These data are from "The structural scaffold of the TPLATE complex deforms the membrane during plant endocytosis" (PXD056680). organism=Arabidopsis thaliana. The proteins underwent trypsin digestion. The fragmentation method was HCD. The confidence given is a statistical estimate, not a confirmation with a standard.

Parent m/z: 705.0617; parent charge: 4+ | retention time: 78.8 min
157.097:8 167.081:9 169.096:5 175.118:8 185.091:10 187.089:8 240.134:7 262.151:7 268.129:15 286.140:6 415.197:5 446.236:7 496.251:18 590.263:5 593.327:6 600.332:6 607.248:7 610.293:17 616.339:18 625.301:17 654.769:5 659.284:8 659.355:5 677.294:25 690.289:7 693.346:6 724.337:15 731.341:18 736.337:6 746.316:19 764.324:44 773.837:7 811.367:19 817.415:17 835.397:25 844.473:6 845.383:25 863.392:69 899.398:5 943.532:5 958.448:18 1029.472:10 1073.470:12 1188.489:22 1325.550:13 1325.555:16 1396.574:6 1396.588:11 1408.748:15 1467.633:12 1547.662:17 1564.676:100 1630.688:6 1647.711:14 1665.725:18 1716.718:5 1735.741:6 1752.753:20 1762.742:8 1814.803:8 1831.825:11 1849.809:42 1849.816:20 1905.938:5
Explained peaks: 157.10: a2, 167.08: b2-H2O, 169.10: PA internal, 175.12: y1, 185.09: b2, 240.13: PAA internal, 262.15: y2, 268.13: PST-H2O internal, 286.14: PST internal, 496.25: y4, 607.25: PAAHDD internal, 610.29: y5, 654.77: y11-NH3++, 690.29: y12-NH3++, 724.34: y6, 773.84: y14-H2O++, 811.37: y7, 1073.47: y9, 1188.49: y10, 1325.55: y11, 1396.59: y12, 1467.63: y13, 1547.66: y14-NH3, 1564.68: y14, 1647.71: y15-H2O, 1665.73: y15, 1735.74: y16-NH3, 1752.75: y16, 1849.81: y17
Possible sequences:
- SPFMFD[+57.0215]SVPSTPAAHDDFSNNSFSR, long shot, 35%
- SPFM[+57.0215]FDSVPSTPAAHDDFSNNSFSR, long shot, 15%
- [+57.0215]-SPFMFDSVPSTPAAHDDFSNNSFSR, long shot, 10%
These differ only in where the modification sits.
Measured neutral mass: 2816.218 Da